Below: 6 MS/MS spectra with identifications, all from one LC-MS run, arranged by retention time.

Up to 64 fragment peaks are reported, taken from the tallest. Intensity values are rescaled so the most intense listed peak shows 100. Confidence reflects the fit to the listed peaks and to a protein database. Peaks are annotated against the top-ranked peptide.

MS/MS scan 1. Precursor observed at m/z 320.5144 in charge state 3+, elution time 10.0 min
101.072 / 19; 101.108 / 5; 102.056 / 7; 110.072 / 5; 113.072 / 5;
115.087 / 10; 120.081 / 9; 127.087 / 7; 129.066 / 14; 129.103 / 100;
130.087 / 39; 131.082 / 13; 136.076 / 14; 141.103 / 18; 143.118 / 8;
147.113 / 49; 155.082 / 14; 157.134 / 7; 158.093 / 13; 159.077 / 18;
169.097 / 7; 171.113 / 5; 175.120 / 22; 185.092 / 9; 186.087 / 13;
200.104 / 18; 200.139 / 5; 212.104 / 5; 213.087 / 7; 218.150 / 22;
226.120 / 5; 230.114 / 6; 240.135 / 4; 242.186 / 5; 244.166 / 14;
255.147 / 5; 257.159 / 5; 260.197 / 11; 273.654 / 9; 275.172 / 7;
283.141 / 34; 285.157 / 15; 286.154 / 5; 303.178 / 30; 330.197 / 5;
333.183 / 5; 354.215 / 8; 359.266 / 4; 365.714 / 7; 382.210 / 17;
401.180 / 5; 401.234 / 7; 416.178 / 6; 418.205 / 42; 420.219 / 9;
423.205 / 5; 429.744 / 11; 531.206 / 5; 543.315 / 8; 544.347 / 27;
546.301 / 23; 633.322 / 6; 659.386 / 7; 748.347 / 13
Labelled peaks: 418.205 -> y4 | 283.141 -> b4-H2O | 303.178 -> y3 | 546.301 -> y5 | 175.120 -> y1 | 200.104 -> internal GAA | 159.077 -> b2 | 131.082 -> a2 | 158.093 -> y1-NH3 | 429.744 -> y9++ | 273.654 -> y5++ | 365.714 -> y7++ | 401.234 -> y8++ | 659.386 -> y6 | 230.114 -> b3 | 401.180 -> y4-NH3 | 212.104 -> b3-H2O | 286.154 -> y3-NH3 | 101.108 -> immonium K | 330.197 -> y6++
Shortlist: {"TGAALKDGAR": "99%"}
Bonds covered: 8 of 9; Protein: Antifreeze protein (D9Q98_007843, A0A9D4THP8); Organism: Chlorella vulgaris; Order taken from the database: G8-A9

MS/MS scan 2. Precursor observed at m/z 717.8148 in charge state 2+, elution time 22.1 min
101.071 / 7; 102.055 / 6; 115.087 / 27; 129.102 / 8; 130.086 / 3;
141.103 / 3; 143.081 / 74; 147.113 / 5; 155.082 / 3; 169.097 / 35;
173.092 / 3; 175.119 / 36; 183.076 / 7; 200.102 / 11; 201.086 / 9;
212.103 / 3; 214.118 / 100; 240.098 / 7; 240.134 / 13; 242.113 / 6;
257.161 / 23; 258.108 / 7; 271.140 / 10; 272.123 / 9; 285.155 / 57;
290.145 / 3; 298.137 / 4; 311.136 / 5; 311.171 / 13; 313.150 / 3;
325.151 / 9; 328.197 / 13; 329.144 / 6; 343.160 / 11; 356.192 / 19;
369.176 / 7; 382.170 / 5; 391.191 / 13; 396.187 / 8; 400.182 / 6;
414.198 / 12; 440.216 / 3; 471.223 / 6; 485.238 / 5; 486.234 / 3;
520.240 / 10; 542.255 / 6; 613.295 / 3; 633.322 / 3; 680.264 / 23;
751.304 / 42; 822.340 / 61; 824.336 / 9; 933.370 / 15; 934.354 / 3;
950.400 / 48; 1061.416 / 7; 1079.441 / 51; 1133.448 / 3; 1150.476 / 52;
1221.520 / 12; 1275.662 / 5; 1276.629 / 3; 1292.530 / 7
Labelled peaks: 214.118 -> b3 | 143.081 -> b2 | 822.340 -> y7 | 285.155 -> b4 | 1150.476 -> y10 | 1079.441 -> y9 | 950.400 -> y8 | 751.304 -> y6 | 175.119 -> y1 | 115.087 -> a2 | 680.264 -> y5 | 257.161 -> a4 | 356.192 -> b5 | 933.370 -> y8-NH3 | 391.191 -> y3 | 328.197 -> a5 | 1221.520 -> y11 | 200.102 -> internal QA | 343.160 -> internal AAAE | 271.140 -> internal QAA | 520.240 -> y4 | 201.086 -> internal AE | 272.123 -> internal AAE | 258.108 -> internal EQ | 240.098 -> internal EQ-H2O | 183.076 -> internal AE-H2O | 101.071 -> immonium Q | 329.144 -> internal AEQ | 400.182 -> internal AAEQ | 102.055 -> immonium E | 485.238 -> b6 | 311.136 -> internal AEQ-H2O | 613.295 -> b7 | 1133.448 -> y10-NH3 | 173.092 -> internal AE-CO | 290.145 -> y2
Shortlist: {"AAAAAEQAAC(cam)ETDR": "99%"}
Bonds covered: 12 of 13; Protein: Uncharacterized protein (D9Q98_004762, A0A9D4YXR7); Organism: Chlorella vulgaris; Order taken from the database: none

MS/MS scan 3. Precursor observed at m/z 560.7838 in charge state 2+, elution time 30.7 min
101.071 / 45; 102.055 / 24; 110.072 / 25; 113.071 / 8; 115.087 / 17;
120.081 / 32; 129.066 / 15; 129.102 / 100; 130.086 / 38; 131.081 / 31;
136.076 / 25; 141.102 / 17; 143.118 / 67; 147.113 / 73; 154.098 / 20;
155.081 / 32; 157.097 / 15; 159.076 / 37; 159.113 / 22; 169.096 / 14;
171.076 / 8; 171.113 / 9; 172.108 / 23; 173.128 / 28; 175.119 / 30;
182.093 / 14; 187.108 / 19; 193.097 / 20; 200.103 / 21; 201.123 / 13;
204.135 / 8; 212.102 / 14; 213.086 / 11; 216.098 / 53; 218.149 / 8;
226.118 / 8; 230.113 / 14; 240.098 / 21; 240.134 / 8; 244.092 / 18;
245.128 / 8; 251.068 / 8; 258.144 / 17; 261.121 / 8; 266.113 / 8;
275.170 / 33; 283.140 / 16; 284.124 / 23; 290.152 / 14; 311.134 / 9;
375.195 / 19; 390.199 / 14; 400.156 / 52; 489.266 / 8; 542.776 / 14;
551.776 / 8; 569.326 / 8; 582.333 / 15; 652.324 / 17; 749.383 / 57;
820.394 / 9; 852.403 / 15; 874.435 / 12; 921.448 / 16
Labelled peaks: 129.102 -> y1-H2O | 147.113 -> y1 | 749.383 -> y7 | 101.071 -> a1 | 130.086 -> y1-NH3 | 275.170 -> y3 | 136.076 -> immonium Y | 172.108 -> a2 | 284.124 -> b3-NH3 | 200.103 -> b2 | 375.195 -> y7++ | 244.092 -> internal DGA | 258.144 -> y3-NH3 | 652.324 -> y6 | 283.140 -> b3-H2O | 182.093 -> b2-H2O | 390.199 -> y4 | 201.123 -> y2-NH3 | 489.266 -> y5 | 218.149 -> y2 | 551.776 -> p-H2O++
Shortlist: {"QATAPYVDGAK": "99%"}
Bonds covered: 8 of 10; Protein: Uncharacterized protein (D9Q98_008971, A0A9D4TGY1); Organism: Chlorella vulgaris; Order taken from the database: Q1-A2, T3-A4

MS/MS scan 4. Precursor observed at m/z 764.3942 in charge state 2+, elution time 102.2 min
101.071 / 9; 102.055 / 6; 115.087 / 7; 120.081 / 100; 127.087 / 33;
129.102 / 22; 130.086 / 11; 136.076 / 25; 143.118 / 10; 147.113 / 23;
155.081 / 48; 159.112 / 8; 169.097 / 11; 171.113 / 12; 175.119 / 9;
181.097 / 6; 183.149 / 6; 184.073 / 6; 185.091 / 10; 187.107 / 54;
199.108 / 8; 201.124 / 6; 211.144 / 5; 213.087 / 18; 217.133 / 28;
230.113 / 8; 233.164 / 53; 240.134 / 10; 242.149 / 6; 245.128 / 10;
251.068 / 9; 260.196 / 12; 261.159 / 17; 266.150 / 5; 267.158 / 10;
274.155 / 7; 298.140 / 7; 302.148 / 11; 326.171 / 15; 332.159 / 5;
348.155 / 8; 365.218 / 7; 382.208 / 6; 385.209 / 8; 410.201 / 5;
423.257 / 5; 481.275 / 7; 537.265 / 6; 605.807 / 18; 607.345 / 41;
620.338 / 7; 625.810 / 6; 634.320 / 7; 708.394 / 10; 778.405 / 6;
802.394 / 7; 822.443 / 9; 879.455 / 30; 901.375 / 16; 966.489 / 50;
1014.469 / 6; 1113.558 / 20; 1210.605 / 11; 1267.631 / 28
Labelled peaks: 120.081 -> immonium F | 233.164 -> a2 | 966.489 -> y9 | 155.081 -> internal GP | 607.345 -> y5 | 127.087 -> internal GP-CO | 879.455 -> y8 | 1267.631 -> y12 | 217.133 -> internal PF-CO | 136.076 -> immonium Y | 147.113 -> y1 | 129.102 -> y1-H2O | 1113.558 -> y10 | 605.807 -> y11++ | 261.159 -> b2 | 260.196 -> y2 | 171.113 -> internal LG | 1210.605 -> y11 | 130.086 -> y1-NH3 | 302.148 -> internal GPF | 143.118 -> internal LG-CO | 708.394 -> y6 | 245.128 -> internal PF | 185.091 -> internal PS | 822.443 -> y7 | 199.108 -> internal TP | 348.155 -> internal PSY | 634.320 -> y12++ | 802.394 -> b8-H2O | 625.810 -> y12-NH3++ | 181.097 -> internal TP-H2O | 423.257 -> y3 | 332.159 -> internal PFS
Shortlist: {"FLGPFSGNTPSYLK": "99%"}
Bonds covered: 11 of 13; Protein: Chlorophyll a-b binding protein, chloroplastic (D9Q98_001760, A0A9D4TV63); Organism: Chlorella vulgaris; Order taken from the database: F1-L2, P10-S11

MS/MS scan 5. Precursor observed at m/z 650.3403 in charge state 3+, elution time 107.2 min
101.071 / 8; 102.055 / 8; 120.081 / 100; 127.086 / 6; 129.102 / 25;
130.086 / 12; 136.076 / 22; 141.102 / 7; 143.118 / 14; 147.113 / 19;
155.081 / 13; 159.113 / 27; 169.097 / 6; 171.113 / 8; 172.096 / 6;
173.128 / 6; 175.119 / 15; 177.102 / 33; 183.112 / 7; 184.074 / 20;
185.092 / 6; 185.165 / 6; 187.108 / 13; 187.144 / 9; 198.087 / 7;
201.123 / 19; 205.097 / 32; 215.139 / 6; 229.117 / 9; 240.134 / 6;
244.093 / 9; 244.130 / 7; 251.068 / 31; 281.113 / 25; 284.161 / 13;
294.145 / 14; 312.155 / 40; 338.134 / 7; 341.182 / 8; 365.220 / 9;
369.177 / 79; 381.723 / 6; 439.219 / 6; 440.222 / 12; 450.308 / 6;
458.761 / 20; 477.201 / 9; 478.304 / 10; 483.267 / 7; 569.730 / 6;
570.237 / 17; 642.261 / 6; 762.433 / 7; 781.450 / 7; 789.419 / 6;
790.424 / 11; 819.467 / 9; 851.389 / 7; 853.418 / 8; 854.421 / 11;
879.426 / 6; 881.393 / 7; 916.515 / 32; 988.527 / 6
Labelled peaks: 120.081 -> immonium F | 916.515 -> y8 | 159.113 -> a2 | 129.102 -> y1-H2O | 136.076 -> immonium Y | 458.761 -> y8++ | 147.113 -> y1 | 187.108 -> b2 | 130.086 -> y1-NH3 | 478.304 -> internal PGPLL | 819.467 -> y7 | 365.220 -> internal PGPL | 102.055 -> immonium E | 762.433 -> y6 | 244.130 -> b3 | 381.723 -> y6++ | 439.219 -> y3 | 169.097 -> b2-H2O
Shortlist: {"SVGINEFGASAPGPLLYEK": "90%"}
Bonds covered: 7 of 18; Protein: transketolase (D9Q98_000621, A0A9D4TYF9); Organism: Chlorella vulgaris; Order taken from the database: S1-V2, I4-A11, P14-L16, Y17-E18

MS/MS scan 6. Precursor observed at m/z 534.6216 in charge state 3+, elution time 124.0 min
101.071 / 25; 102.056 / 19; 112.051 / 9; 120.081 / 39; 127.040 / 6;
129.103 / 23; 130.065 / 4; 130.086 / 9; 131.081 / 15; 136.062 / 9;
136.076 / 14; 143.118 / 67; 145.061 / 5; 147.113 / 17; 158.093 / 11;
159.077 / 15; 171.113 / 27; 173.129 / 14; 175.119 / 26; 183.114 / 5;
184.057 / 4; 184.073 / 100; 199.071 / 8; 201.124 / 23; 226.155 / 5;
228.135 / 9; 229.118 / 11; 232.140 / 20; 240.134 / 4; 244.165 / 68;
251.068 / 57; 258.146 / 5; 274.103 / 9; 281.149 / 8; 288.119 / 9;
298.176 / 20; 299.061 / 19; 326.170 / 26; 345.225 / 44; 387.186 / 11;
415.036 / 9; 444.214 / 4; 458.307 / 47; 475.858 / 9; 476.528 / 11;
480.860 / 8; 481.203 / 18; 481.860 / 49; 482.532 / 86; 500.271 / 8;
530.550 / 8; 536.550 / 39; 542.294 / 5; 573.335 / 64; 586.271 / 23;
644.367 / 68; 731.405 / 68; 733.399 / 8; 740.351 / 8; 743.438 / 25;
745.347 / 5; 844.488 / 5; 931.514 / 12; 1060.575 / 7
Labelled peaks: 644.367 -> y6 | 731.405 -> y7 | 143.118 -> a2 | 573.335 -> y5 | 458.307 -> y4 | 345.225 -> y3 | 171.113 -> b2 | 175.119 -> y1 | 101.071 -> immonium Q | 232.140 -> y2 | 102.056 -> immonium E | 931.514 -> y9 | 158.093 -> y1-NH3 | 387.186 -> internal LSAD | 274.103 -> internal SAD | 228.135 -> b3 | 740.351 -> b8-H2O | 1060.575 -> y10 | 844.488 -> y8 | 542.294 -> b6 | 258.146 -> internal LGS | 240.134 -> internal LGS-H2O
Shortlist: {"GLGSQVESLSADILGR": "99%"}
Bonds covered: 12 of 15; Protein: ATP synthase subunit b', chloroplastic (D9Q98_005146, A0A9D4TNJ4); Organism: Chlorella vulgaris; Order taken from the database: G1-L2, S4-V6

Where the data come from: Species sampled: Chlorella vulgaris. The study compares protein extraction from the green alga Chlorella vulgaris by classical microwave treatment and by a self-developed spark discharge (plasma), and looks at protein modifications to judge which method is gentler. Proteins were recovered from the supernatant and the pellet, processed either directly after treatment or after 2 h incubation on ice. Recorded for this sample: material: whole cells; treatment: spark discharge; extract: pellet; time: directly processed. Proteins were cut into peptides with trypsin. The measurements used Q Exactive as the mass spectrometer and HCD for fragmentation.